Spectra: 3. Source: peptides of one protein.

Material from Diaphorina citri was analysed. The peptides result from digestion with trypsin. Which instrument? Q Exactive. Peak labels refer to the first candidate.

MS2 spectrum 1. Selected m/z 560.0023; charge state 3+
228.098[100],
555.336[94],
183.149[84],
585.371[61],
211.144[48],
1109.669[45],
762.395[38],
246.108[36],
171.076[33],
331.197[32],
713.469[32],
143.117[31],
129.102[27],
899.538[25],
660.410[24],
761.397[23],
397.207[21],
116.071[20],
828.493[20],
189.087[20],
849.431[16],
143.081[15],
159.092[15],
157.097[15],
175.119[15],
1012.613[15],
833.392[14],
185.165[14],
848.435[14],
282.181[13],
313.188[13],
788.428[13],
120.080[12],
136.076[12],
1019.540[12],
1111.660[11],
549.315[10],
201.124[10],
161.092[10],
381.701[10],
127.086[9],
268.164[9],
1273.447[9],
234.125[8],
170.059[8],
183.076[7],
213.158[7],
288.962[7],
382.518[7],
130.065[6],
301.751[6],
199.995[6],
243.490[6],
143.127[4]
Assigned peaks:
mz,ion
175.119,y1 +R
585.371,y5
713.469,y6 +K
828.493,y7 +D
899.538,y8 +A
1012.613,y9 +L
1109.669,y10 +P
555.336,y10²⁺
660.410,y12²⁺ +PL
189.087,b2 +ST
246.108,b3 +G
171.076,b2-H2O
228.098,b3-H2O
161.092,a2
183.149,int(IP-CO)
201.124,int(IS)
211.144,int(IP)
268.164,int(GIP)
282.181,int(PLA)
397.207,int(PLAD)
Peptide call: STGIPLPLADKPIISR
Chance of being right: 99%

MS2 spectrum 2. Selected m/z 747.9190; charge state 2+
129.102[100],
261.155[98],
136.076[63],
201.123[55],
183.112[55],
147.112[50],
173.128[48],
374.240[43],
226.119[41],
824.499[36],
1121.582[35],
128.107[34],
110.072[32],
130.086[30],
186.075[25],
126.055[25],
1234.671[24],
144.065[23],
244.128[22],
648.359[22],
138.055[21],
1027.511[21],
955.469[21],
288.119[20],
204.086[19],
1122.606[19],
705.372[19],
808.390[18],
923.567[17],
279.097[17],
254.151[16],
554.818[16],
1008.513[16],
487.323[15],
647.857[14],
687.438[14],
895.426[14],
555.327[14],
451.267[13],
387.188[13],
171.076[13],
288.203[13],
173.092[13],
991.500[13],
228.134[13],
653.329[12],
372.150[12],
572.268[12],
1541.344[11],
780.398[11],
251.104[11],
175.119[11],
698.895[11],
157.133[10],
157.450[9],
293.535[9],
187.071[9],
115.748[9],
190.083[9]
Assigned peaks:
mz,ion
147.112,y1 +K
261.155,y2 +N
374.240,y3 +I
487.323,y4 +I
687.438,y6 +SL
824.499,y7 +H
923.567,y8 +V
647.857,y12²⁺
201.123,b2 +VT
387.188,b4 +AD
572.268,b6 +GQ
808.390,b8 +VH
895.426,b9 +S
1008.513,b10 +L
1121.582,b11 +I
1234.671,b12 +I
129.102,y1-H2O
130.086,y1-NH3
244.128,y2-NH3
183.112,b2-H2O
254.151,b3-H2O
653.329,b7-H2O
173.128,a2
780.398,a8
173.092,int(TA)
187.071,int(AD)
228.134,int(QV)
288.119,int(TAD)
372.150,int(ADGQ)
451.267,int(HSLI)
110.072,immonium H
648.359,y12²⁺ isotope
Peptide call: VTADGQVHSLIINK
Chance of being right: 99%

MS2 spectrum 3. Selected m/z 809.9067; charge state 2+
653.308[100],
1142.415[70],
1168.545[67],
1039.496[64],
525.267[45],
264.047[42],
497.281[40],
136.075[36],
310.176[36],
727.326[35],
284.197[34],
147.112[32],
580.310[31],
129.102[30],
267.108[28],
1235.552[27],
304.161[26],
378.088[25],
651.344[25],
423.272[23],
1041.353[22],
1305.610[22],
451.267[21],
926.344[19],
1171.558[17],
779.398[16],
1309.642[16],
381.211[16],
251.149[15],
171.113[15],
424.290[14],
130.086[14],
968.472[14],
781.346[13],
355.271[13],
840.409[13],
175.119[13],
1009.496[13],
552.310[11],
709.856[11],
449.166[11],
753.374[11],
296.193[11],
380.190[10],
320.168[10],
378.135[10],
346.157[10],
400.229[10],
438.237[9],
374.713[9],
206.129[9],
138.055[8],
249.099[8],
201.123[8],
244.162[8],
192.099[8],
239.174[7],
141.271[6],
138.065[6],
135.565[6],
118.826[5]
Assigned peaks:
mz,ion
147.112,y1 +K
310.176,y2 +Y
381.211,y3 +A
438.237,y4 +G
525.267,y5 +S
727.326,y7 +SD
840.409,y8 +L
968.472,y9 +Q
1039.496,y10 +A
1168.545,y11 +E
1305.610,y12 +H
653.308,y12²⁺
709.856,y13²⁺ +I
753.374,y14²⁺ +S
201.123,b2 +LS
451.267,b4 +IH
580.310,b5 +E
651.344,b6 +A
779.398,b7 +Q
1309.642,b13
129.102,y1-H2O
130.086,y1-NH3
296.193,b3-H2O
423.272,a4
249.099,int(HE-H2O)
251.149,int(IH)
267.108,int(HE)
380.190,int(IHE)
136.075,immonium Y
Peptide call: LSIHEAQLSDSGAYK
Chance of being right: 99%

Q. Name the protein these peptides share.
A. LOW QUALITY PROTEIN: obscurin-like (LOC103507575, A0A3Q0IPJ2).